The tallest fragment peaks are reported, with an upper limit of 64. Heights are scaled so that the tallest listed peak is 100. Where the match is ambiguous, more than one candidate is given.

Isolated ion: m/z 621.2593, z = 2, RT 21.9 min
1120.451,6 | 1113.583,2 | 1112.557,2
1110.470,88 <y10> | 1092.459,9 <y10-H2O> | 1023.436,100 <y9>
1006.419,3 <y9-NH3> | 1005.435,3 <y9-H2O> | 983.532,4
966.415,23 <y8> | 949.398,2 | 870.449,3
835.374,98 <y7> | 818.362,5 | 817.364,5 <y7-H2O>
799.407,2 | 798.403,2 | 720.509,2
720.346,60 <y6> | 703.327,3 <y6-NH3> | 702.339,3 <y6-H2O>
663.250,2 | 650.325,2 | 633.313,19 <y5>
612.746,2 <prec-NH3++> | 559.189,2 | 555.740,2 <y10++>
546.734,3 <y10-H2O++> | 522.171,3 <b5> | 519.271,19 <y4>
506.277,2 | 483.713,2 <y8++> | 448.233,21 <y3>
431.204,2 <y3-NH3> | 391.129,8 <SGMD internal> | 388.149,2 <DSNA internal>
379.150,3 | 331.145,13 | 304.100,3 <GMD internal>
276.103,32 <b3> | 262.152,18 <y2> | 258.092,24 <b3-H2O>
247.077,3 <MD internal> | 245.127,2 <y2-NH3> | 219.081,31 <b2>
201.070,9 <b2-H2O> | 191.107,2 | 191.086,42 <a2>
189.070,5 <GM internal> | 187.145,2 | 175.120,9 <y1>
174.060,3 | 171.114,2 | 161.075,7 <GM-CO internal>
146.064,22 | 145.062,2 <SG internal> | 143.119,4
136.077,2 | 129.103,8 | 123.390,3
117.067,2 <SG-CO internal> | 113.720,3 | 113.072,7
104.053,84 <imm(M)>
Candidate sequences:
#1 MSGMDSNAWSR | 99%
Modifications: none; Formula: C49H76N16O18S2; Mass error: +6.1 ppm; Intensity explained: 87%; Cleavages seen: 10 of 10; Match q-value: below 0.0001; From protein: DegT/DnrJ/EryC1/StrS family aminotransferase (C3Y92_20070, A0A4P6HR03); Observed mass: 1240.504 Da

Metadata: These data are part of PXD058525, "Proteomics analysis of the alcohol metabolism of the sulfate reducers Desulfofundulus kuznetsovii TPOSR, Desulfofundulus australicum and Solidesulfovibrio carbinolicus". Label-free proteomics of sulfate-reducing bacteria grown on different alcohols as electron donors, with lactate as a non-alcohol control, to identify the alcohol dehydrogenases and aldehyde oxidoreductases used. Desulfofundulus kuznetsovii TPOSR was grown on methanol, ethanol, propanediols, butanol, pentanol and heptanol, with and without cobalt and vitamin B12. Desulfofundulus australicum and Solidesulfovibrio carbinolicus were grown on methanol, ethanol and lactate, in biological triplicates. Conditions of this sample: material: cells; genotype: wild type; treatment: electron donor: methanol; dose: 20 mM; medium: sulfate basal medium with cobalt and vitamin B12; time: mid-exponential phase. Digest: trypsin. Acquired on Orbitrap Exploris 480 with HCD.